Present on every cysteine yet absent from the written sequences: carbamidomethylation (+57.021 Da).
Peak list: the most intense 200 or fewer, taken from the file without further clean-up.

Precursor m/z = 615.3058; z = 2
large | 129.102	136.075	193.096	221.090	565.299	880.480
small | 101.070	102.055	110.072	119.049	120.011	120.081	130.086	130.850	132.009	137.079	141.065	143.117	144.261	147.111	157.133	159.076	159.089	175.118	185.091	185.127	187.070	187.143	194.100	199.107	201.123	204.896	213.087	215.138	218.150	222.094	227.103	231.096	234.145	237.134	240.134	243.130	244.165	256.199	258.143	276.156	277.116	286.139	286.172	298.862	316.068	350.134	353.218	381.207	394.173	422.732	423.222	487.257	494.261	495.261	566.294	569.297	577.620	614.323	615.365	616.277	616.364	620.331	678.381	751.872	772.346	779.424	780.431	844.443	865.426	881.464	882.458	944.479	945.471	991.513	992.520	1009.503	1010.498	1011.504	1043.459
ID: GYETTLAAFEK [almost certain]
Modified residues: none
Elemental formula: C56H84N12O19
Intensity explained: 68%
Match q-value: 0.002
Taxon: Bacillus subtilis
Precursor neutral mass: 1228.597 Da
Peptide ends: one end was not made by the enzyme
Ions assigned: imm(E) 102.055; imm(F) 120.081; y(1)-H2O 129.102; y(1)-NH3 130.086; imm(Y) 136.075; imm(Y) isotope 137.079; y(1) 147.111; int. LA-CO 157.133; int. LA 185.127; int. TL-CO 187.143; a(2) 193.096; a(2) isotope 194.100; int. ET-H2O 213.087; int. TL 215.138; b(2) 221.090; b(2) isotope 222.094; int. ET 231.096; y(2)-H2O 258.143; y(2) 276.156; int. FE 277.116; b(3) 350.134; y(7)-H2O^2+ 381.207; y(3) 423.222; y(4) 494.261; y(4) isotope 495.261; y(5) 565.299; y(6) 678.381; y(7) 779.424; y(7) isotope 780.431; y(8) 880.480; y(9)-H2O 991.513; y(9)-H2O isotope 992.520; y(9) 1009.503; y(9) isotope 1010.498; y(9) 2nd isotope 1011.504

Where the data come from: Source organism: Bacillus subtilis. Recorded for this sample: strain: NCIB3610. Digestion of the proteins employed trypsin. MS/MS acquired on Q Exactive.